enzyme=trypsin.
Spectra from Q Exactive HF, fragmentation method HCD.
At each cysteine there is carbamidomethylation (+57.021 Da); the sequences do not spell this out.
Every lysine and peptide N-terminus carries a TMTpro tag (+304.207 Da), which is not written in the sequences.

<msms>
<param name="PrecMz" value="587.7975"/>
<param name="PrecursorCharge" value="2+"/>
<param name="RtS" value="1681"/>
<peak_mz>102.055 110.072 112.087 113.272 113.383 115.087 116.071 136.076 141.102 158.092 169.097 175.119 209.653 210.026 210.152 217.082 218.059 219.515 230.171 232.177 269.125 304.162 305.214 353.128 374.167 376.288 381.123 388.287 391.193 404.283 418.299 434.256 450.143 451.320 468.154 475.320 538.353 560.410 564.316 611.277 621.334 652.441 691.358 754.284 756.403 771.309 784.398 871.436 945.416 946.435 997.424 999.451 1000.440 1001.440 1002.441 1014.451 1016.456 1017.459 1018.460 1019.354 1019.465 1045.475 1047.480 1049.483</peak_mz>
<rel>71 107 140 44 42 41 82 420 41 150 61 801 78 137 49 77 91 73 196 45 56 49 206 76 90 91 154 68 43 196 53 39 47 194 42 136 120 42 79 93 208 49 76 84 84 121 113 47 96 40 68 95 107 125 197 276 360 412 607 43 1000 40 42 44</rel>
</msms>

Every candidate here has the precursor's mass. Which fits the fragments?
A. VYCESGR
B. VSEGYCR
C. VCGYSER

Choose C, VCGYSER.

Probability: 99%
Peak identities:
y1 175.119
y2 304.162
y3 391.193
y5 611.277
y6 771.309
b1 404.283
b2 564.316
b3 621.334
b4 784.398
b5 871.436
y1-NH3 158.092
y3-NH3 374.167
y6-NH3 754.284
a1 376.288
a4 756.403
int CGY 381.123
int CGYS 468.154
imm. E 102.055
imm. R-NH3 112.087
imm. Y 136.076
cleaved tag 305.214